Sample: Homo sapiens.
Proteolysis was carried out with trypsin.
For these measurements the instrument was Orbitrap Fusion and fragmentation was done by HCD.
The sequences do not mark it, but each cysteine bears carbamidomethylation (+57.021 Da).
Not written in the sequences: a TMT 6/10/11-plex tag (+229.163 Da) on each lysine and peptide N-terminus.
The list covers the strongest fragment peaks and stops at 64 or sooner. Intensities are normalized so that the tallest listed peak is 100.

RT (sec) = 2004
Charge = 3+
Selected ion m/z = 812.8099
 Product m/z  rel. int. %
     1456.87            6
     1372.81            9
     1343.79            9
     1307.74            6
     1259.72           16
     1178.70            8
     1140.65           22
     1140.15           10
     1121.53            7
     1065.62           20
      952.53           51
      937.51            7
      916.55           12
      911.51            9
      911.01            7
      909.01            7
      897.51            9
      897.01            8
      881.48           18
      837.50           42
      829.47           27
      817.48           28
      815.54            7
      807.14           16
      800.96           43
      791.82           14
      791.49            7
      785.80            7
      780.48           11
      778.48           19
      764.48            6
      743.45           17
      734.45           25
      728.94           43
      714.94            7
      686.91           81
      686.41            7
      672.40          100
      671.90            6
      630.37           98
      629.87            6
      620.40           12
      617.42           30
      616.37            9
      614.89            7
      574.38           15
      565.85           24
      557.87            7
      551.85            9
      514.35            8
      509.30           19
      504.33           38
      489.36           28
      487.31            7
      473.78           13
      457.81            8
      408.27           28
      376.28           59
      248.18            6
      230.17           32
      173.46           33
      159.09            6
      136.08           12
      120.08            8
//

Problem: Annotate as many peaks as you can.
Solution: 376.28: y1, 489.36: y2, 620.40: y3, 734.45: y4, 881.48: y5, 815.54: b3, 408.27: b3(2+), 457.81: b4(2+), 514.35: b5(2+), 557.87: b6(2+), 614.89: b7(2+), 1343.79: b8, 672.40: b8(2+), 1456.87: b9, 728.94: b9(2+), 778.48: b10(2+), 909.01: b12(2+), 817.48: y5-CH4SO, 916.55: y6-CH4SO, 807.14: precursor-NH3(3+), 230.17: whole tag

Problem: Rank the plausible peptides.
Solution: KLDVLSNDLVM[Oxidation]NMLK, probability 99%

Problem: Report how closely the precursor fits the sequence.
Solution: Error -0.9 ppm vs. calculated m/z 812.8106.

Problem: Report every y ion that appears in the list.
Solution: y1, y2, y3, y4 and y5.

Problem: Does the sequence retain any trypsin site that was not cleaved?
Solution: 1 missed, following K1.

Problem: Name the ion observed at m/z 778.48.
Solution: What appears at m/z 778.48 is b10(2+), namely the first 10 residues (KLDVLSNDLV), charge 2+.